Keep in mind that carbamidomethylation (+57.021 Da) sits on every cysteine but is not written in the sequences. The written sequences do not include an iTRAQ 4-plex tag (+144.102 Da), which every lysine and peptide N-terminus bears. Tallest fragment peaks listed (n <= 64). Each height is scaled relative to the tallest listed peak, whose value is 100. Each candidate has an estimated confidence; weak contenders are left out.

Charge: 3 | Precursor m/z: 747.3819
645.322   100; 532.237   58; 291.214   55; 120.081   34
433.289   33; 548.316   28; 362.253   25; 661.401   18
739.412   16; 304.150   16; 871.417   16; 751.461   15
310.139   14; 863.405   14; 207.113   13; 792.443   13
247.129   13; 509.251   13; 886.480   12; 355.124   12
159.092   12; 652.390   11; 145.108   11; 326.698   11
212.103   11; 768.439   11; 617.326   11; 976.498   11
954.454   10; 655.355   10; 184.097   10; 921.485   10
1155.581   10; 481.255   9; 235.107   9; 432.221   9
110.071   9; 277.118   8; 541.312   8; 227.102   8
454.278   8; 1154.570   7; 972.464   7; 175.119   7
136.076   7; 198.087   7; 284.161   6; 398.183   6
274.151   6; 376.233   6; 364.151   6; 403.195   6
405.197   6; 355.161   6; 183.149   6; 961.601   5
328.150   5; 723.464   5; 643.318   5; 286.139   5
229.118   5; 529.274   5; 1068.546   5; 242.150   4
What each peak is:
| m/z | ion |
|---|---|
| 645.322 | b4 |
| 532.237 | b3 |
| 291.214 | y1 |
| 120.081 | imm(F) |
| 433.289 | y3 |
| 548.316 | y4 |
| 362.253 | y2 |
| 661.401 | y5 |
| 871.417 | b6 |
| 310.139 | int. PET-18 |
| 207.113 | int. SF-28 |
| 792.443 | y6 |
| 145.108 | whole tag |
| 617.326 | a4 |
| 954.454 | b7-18 |
| 921.485 | y7 |
| 1155.581 | y9 |
| 235.107 | int. SF |
| 277.118 | int. FE |
| 227.102 | int. PE |
| 1154.570 | b9-18 |
| 972.464 | b7 |
| 274.151 | b1 |
| 364.151 | int. SFE |
| 403.195 | b2 |
| 328.150 | int. PET |
| 229.118 | int. LD |
| 1068.546 | y8 |
Candidates, best first: {"EEEIPETISFEMLDAAK": "near certain"}
Modifications: only the fixed ones
Molecular formula: C93[13C]6H158N20[15N]2O34S
Precursor mass error: +2.9 ppm
Explained intensity: 62%
Taxon: Mus musculus
Precursor neutral mass: 2239.124 Da
Residues the ladder does not order: P5-E6

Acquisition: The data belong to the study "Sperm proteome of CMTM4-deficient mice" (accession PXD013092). Taxon: Mus musculus. Recorded for this sample: material: sperm; itraq mix: Cmtm4 knockout and wild type. The protein sample was treated with trypsin for digestion. Acquisition instrument: Q Exactive.